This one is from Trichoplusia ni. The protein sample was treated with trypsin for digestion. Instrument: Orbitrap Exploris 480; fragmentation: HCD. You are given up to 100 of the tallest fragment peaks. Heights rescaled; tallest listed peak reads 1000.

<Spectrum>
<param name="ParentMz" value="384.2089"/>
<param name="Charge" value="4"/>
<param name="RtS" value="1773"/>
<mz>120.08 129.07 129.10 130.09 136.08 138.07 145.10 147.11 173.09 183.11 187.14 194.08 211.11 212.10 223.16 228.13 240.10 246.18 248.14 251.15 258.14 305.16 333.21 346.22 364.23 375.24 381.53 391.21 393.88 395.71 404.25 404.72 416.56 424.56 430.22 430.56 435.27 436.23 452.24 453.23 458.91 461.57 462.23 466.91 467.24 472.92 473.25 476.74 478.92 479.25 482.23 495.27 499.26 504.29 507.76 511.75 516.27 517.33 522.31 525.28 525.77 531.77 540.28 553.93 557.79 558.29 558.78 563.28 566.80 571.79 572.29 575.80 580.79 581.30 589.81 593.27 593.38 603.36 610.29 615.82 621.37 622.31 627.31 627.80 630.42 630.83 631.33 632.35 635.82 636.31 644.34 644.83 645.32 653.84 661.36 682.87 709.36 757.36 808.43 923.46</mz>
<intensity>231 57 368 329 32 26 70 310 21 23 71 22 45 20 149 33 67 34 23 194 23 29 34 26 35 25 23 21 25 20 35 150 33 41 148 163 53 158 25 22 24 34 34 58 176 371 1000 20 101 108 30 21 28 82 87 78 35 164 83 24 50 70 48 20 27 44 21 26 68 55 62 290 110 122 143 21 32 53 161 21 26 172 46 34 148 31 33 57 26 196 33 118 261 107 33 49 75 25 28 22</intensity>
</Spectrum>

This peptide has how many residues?
12 residues long.

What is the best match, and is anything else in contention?
VQQVRDFTRQEK (99%)

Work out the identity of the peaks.
y1: 147.11
y5: 661.36
y6: 808.43
y6++: 404.72
y7: 923.46
y7++: 462.23
y8++: 540.28
y9++: 589.81
y10+++: 436.23
y11+++: 478.92
b2: 228.13
y1-H2O: 129.10
y1-NH3: 130.09
y2-H2O: 258.14
y5-NH3: 644.34
y6-H2O++: 395.71
y8-NH3++: 531.77
y9-NH3++: 581.30
b2-NH3: 211.11
b6-NH3: 709.36
Imm-F: 120.08
y11+++ isotope: 479.25

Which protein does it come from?
Protein purity of essence (LOC113494523, A0A7E5VK81), residues 4855 to 4866.